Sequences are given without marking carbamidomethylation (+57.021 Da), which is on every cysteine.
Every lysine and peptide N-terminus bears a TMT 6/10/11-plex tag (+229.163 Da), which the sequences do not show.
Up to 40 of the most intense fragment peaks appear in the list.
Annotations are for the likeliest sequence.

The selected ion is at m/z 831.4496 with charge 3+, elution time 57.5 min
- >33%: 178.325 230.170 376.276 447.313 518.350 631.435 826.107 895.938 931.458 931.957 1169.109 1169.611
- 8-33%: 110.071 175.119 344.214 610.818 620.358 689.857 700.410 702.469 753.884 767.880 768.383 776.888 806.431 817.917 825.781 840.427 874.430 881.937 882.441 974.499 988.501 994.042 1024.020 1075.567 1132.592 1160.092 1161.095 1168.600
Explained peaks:
m/z 376.276: y1
m/z 447.313: y2
m/z 518.350: y3
m/z 631.435: y4
m/z 702.469: y5
m/z 344.214: b1
m/z 620.358: b3
m/z 610.818: b7²⁺
m/z 767.880: b10²⁺
m/z 895.938: b12²⁺
m/z 931.458: b13²⁺
m/z 825.781: prec-NH3³⁺
m/z 230.170: intact tag
m/z 768.383: b10²⁺+i
m/z 931.957: b13²⁺+i
Rank 1: NYLWREENAEQQALAAK, 99%
Modified residues: only the fixed ones; Elemental formula: C105[13C]8H176N28[15N]2O33; Calculated monoisotopic mass: 2491.3225 Da; Precursor error: +1.8 ppm; Matched intensity: 49%; Bond coverage: 9 of 16; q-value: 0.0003; Protein: Structural maintenance of chromosomes protein 3 (SMC3, Q9UQE7); Protein positions: 470-486; Taxon: Homo sapiens; Neutral mass: 2491.327 Da

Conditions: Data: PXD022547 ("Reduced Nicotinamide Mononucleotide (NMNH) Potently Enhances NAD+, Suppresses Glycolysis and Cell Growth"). The biological source of the sample is Homo sapiens. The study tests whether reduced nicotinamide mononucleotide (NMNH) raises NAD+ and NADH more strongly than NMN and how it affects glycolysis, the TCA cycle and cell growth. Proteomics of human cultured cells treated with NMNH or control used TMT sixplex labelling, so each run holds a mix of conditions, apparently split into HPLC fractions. Sample details: material: cultured cells. Cleaved with trypsin. Data were collected with HCD fragmentation on Orbitrap Fusion Lumos.